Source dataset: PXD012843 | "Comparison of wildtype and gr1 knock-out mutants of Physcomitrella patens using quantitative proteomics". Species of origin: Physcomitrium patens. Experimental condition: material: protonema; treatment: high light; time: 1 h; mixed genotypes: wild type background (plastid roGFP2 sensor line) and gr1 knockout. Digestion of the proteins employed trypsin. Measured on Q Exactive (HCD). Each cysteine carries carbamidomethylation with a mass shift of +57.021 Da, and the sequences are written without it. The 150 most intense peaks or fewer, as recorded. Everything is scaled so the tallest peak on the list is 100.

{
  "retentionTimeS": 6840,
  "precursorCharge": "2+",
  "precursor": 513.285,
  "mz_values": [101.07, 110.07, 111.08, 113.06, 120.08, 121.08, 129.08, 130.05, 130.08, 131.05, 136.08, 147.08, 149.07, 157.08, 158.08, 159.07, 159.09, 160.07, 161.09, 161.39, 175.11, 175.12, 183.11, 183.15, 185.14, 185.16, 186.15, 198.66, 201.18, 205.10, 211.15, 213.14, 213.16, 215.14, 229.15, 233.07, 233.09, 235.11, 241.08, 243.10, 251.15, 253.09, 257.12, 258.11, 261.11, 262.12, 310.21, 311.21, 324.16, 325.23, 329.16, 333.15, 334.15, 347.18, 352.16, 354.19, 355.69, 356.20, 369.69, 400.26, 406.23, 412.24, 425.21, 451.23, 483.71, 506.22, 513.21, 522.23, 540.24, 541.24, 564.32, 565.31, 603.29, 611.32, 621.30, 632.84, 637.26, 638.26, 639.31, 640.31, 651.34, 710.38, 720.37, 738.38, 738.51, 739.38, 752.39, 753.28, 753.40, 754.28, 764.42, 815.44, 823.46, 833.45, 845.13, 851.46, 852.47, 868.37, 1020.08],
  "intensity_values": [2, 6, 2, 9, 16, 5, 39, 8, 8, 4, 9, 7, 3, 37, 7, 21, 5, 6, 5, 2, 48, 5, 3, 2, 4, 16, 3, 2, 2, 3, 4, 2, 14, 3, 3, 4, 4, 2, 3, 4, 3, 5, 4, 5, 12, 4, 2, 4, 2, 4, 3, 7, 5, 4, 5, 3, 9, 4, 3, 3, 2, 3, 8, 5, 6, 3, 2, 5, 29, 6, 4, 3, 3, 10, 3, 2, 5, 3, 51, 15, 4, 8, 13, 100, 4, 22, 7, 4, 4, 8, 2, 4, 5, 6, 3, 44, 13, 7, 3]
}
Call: SSIHDVVLVG [0.98]
Modifications: none | Calculated mass: 1024.5553 Da | Cleavages seen: 5 of 9 | Stretches of unproven order: S1-H4, V9-G10
Matched peaks: 110.07 immonium H | 147.08 a2 | 175.11 y2 | 185.16 internal VL-CO | 213.16 internal VL | 251.15 internal IH | 253.09 internal HD | 352.16 internal HDV | 369.69 b7++ | 425.21 b4 | 451.23 internal HDVV | 522.23 b5-H2O | 540.24 b5 | 541.24 b5 isotope | 611.32 a6 | 621.30 b6-H2O | 639.31 b6 | 640.31 b6 isotope | 710.38 a7 | 720.37 b7-H2O | 738.38 b7 | 739.38 b7 isotope | 823.46 a8 | 833.45 b8-H2O | 851.46 b8 | 852.47 b8 isotope